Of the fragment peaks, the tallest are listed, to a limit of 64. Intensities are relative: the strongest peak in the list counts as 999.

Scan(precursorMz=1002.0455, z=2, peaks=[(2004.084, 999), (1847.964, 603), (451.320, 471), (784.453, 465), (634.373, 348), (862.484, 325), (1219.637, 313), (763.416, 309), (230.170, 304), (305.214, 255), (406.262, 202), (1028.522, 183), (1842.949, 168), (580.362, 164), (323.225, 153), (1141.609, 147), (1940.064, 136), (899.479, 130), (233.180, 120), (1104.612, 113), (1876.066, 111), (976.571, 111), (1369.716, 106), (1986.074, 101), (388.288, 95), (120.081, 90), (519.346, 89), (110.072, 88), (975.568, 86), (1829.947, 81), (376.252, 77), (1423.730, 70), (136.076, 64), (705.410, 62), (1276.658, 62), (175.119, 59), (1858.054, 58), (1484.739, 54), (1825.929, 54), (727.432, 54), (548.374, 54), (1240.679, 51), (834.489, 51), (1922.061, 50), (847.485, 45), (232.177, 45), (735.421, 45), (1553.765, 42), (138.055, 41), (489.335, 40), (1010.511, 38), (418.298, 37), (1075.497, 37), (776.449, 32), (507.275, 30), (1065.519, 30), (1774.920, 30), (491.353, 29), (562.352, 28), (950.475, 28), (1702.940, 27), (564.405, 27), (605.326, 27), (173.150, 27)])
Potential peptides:
1) (+304.21)-TIDEVIEN(+0.98)GFEK(+304.21) (confidence 0.99)
PTMs: a TMTpro tag on the N-terminus, deamidation on N8 and a TMTpro tag on K12
Monoisotopic mass: 2002.0756 Da
Precursor error: +0.4 ppm
Bond coverage: 11 of 11
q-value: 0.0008
Protein: Presequence protease, mitochondrial (PITRM1, A0A9F5J351)
Residues: 315-326
Species: Python bivittatus
Peak assignments: 451.320 = y1 | 580.362 = y2 | 727.432 = y3 | 784.453 = y4 | 899.479 = y5 | 1028.522 = y6 | 1141.609 = y7 | 1240.679 = y8 | 1369.716 = y9 | 1484.739 = y10 | 406.262 = b1 | 519.346 = b2 | 634.373 = b3 | 763.416 = b4 | 862.484 = b5 | 975.568 = b6 | 1104.612 = b7 | 1219.637 = b8 | 1276.658 = b9 | 1423.730 = b10 | 562.352 = y2-18 | 1010.511 = y6-18 | 491.353 = a2 | 735.421 = a4 | 834.489 = a5 | 120.081 = immonium F | 305.214 = tag ion

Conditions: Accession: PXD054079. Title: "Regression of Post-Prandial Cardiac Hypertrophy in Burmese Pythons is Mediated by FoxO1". The sample under study is from Python bivittatus. The sample: material: heart ventricle tissue; mixed: pooled feeding timepoints (TMT multiplex). Peptides were generated by digestion with trypsin. Recorded on Q Exactive HF-X. Fragment peaks have been charge-reduced to 1+ wherever their charge could be determined.